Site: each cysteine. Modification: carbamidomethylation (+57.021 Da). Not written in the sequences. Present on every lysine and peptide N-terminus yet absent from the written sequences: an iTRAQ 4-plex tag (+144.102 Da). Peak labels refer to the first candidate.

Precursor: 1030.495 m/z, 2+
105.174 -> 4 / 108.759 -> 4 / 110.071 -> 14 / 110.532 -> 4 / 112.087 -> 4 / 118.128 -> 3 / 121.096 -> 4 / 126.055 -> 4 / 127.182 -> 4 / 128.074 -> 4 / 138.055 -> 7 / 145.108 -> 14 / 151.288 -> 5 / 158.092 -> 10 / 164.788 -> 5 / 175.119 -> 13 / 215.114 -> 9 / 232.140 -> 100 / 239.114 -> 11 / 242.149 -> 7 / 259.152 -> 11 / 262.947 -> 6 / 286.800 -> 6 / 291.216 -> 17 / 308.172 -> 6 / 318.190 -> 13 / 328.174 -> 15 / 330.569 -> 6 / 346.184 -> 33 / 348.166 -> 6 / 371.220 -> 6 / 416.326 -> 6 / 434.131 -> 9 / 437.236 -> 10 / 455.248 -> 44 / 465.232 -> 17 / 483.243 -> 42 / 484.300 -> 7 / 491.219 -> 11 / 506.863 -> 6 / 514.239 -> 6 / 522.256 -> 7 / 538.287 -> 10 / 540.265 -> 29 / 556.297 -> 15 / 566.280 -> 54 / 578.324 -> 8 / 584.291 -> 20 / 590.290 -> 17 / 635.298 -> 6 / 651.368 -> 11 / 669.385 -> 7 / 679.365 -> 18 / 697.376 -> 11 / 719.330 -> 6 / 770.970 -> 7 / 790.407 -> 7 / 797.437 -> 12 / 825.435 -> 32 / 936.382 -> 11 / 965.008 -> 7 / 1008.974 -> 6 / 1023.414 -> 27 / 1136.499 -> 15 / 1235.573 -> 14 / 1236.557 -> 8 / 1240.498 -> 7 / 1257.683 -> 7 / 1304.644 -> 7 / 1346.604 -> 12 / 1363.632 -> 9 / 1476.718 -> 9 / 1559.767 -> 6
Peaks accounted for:
* 175.12 = y(1) +R
* 232.14 = y(2) +G
* 491.22 = y(5) +GSD
* 590.29 = y(6) +V
* 719.33 = y(7) +E
* 936.38 = y(9) +GC
* 1023.41 = y(10) +S
* 1136.50 = y(11) +I
* 1235.57 = y(12) +V
* 1363.63 = y(13) +Q
* 1476.72 = y(14) +I
* 259.15 = b(2) +GG
* 346.18 = b(3) +S
* 483.24 = b(4) +H
* 584.29 = b(5) +T
* 697.38 = b(6) +I
* 825.44 = b(7) +Q
* 158.09 = y(1)-NH3
* 215.11 = y(2)-NH3
* 1346.60 = y(13)-NH3
* 328.17 = b(3)-H2O
* 465.23 = b(4)-H2O
* 566.28 = b(5)-H2O
* 679.37 = b(6)-H2O
* 318.19 = a(3)
* 455.25 = a(4)
* 556.30 = a(5)
* 797.44 = a(7)
* 239.11 = int(HT)
* 242.15 = int(IQ)
* 434.13 = int(SGCE)
* 110.07 = immonium H
* 112.09 = immonium R-NH3
* 145.11 = whole tag
Putative peptide: GGSHTIQVISGCEVGSDGR
Confidence: almost certain, 99%
Mods: only the fixed ones
Formula: C80[13C]3H138N27[15N]O31S
Calculated monoisotopic mass: 2058.9875 Da
Explained intensity: 71%
Bonds covered: 14 of 18
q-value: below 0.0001
Precursor neutral mass: 2058.975 Da
Order not fixed by the main ion series: G1-G2, G11-C12, G15-D17

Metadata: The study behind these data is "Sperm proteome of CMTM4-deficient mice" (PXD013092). The origin of the sample is Mus musculus. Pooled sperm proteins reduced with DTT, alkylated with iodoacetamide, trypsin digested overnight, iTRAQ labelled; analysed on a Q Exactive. Sample conditions: material: sperm; itraq mix: Cmtm4 knockout and wild type. Peptides were generated by digestion with trypsin. MS instrument: Q Exactive.